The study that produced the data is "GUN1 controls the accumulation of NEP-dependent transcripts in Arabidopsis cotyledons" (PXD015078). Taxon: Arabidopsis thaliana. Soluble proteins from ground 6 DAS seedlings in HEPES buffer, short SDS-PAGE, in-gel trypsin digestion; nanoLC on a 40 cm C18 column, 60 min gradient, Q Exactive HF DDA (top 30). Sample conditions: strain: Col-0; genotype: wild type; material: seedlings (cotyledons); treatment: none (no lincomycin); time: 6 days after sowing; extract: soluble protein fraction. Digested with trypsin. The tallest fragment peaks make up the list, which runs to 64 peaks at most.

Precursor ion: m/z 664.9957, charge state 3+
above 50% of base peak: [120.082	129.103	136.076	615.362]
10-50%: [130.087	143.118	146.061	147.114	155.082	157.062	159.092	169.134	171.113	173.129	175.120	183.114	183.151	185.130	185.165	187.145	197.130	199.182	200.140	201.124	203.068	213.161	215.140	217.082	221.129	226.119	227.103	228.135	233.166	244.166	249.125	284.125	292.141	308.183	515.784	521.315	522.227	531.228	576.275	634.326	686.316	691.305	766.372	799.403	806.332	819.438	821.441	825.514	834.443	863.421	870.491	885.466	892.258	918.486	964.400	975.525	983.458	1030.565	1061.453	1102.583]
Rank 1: VGGPPLPSGGLPGTDN[Deamidated]SDQAR, 0.90
Modified residues: deamidation on N16 | Monoisotopic mass: 1991.9548 Da | Precursor mass error: +5.2 ppm | Explained intensity: 22% | Backbone bonds with an ion: 8 of 20 | Observed mass: 1991.965 Da | Order not fixed by the main ion series: V1-L6, P7-G10, G13-T14, S17-A20
Peak assignments: a2 at 129.103; y1 at 175.120; internal GGL at 228.135; b6 at 521.315; y10-H2O^2 at 522.227; y10^2 at 531.228; y5 at 576.275; y6 at 691.305; y7 at 806.332; b10 at 819.438; y9 at 964.400; y10 at 1061.453